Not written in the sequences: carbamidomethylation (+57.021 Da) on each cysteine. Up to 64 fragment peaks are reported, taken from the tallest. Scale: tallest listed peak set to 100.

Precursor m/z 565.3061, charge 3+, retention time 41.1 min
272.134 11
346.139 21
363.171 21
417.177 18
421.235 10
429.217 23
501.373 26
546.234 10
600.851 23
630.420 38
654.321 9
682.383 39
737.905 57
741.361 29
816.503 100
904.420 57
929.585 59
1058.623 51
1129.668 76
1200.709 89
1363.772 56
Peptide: MAQYAAELWELLKK
Match probability: 0.99
Could also be: none in contention
Chemical formula: C79H124N18O21S; Precursor mass error: +3.3 ppm; Matched intensity: 77%; Observed mass: 1692.896 Da; Stretches of unproven order: M1-Q3, L11-K14
Peak labels:
272.134 11 unassigned
346.139 21 unassigned
363.171 21 unassigned
417.177 18 unassigned
421.235 10 unassigned
429.217 23 int(ELW)
501.373 26 y4
546.234 10 unassigned
600.851 23 y10++
630.420 38 y5
654.321 9 unassigned
682.383 39 y11++
737.905 57 y12-NH3++
741.361 29 unassigned
816.503 100 y6
904.420 57 unassigned
929.585 59 y7
1058.623 51 y8
1129.668 76 y9
1200.709 89 y10
1363.772 56 y11

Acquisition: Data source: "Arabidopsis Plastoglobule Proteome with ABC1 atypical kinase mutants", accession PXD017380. The sample originates from Arabidopsis thaliana. Experimental condition: strain: Col-0; time: 2.5 weeks growth; medium: soil, 16 hour photoperiod. Cleaved with trypsin. Analysis was carried out on Q Exactive.